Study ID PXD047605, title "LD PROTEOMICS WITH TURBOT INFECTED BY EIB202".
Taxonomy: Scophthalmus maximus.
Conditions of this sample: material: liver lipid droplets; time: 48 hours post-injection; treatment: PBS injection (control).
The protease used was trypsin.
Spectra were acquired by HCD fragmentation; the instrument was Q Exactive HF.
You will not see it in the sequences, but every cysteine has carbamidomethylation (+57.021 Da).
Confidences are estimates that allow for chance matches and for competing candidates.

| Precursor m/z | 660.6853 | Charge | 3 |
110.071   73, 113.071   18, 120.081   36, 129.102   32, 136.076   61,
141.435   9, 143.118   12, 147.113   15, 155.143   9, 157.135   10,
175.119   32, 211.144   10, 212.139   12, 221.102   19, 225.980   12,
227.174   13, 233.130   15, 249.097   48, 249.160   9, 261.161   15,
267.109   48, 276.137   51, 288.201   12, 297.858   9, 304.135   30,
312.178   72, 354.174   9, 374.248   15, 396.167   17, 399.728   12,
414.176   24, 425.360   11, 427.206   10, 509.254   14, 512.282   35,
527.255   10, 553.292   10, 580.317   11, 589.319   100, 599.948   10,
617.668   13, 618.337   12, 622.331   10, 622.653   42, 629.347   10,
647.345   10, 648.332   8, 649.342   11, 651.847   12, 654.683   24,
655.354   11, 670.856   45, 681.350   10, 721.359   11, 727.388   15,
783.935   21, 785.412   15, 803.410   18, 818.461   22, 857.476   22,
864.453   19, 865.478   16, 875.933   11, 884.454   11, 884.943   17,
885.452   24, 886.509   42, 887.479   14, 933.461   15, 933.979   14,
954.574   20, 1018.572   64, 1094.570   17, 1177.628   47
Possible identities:
1. EHFLLYPGHNLEEIIR (near certain, 99%)
Molecular formula: C92H138N24O25; Error: +3.8 ppm; Share of listed intensity explained: 50%; Measured neutral mass: 1979.034 Da
Marked peaks: 110.071: imm(H), 120.081: imm(F), 136.076: imm(Y), 175.119: y1+, 227.174: int. LL, 249.097: b2-H2O+, 261.161: int. FL, 267.109: b2+, 288.201: y2+, 396.167: b3-H2O+, 414.176: b3+, 509.254: b4-H2O+, 512.282: y8++, 527.255: b4+, 580.317: y10-H2O++, 589.319: y10++, 617.668: y15+++, 622.331: b5-H2O+, 654.683: prec-H2O+++, 670.856: y11++, 727.388: y12++, 783.935: y13++, 785.412: b6-H2O+, 803.410: b6+, 857.476: y14++, 886.509: y7+, 1177.628: y10+